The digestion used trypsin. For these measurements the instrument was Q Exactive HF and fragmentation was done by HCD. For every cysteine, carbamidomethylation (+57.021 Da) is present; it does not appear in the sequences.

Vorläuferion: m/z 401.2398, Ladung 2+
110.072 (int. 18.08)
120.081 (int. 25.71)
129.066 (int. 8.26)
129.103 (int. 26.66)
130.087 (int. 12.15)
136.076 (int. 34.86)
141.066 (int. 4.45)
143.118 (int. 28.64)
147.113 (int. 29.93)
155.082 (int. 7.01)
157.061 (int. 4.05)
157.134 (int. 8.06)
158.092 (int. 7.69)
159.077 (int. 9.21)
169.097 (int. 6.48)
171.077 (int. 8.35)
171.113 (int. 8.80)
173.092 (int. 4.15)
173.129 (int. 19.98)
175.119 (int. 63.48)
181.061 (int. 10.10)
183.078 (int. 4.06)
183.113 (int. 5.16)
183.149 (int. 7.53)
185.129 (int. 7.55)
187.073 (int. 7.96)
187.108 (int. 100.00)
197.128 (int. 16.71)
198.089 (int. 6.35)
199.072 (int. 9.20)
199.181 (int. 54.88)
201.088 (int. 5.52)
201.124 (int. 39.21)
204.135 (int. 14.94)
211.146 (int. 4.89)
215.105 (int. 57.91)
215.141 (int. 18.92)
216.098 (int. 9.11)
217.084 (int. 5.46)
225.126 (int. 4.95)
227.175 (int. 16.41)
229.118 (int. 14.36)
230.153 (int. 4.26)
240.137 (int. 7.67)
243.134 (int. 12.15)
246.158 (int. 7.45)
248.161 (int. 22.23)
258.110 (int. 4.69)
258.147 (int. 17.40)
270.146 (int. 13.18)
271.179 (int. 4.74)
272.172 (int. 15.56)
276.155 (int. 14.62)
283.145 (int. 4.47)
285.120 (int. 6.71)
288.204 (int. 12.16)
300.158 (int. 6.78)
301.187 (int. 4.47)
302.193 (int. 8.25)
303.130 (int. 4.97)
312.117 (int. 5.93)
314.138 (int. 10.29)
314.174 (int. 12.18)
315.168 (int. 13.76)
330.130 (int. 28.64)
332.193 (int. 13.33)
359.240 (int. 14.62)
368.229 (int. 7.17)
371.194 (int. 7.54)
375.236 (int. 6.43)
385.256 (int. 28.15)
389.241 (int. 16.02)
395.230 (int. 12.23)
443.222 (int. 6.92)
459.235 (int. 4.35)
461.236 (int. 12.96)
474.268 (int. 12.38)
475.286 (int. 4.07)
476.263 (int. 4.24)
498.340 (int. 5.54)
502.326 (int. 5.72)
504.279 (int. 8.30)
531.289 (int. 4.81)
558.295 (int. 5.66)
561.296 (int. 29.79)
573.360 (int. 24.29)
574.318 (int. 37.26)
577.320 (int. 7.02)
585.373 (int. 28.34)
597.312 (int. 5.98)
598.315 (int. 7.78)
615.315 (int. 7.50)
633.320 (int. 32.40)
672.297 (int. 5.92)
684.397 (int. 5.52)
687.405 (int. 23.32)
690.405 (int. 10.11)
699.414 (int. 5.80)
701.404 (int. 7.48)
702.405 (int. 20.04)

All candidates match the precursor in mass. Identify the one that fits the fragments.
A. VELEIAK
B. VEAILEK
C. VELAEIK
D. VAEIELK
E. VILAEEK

VEAILEK, listed as B.

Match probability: 98%
Ion assignments: 147.113 [y1] | 276.155 [y2] | 389.241 [y3] | 502.326 [y4] | 573.360 [y5] | 702.405 [y6] | 229.118 [b2] | 300.158 [b3] | 129.103 [y1-H2O] | 130.087 [y1-NH3] | 258.147 [y2-H2O] | 684.397 [y6-H2O] | 395.230 [b4-H2O] | 201.124 [a2]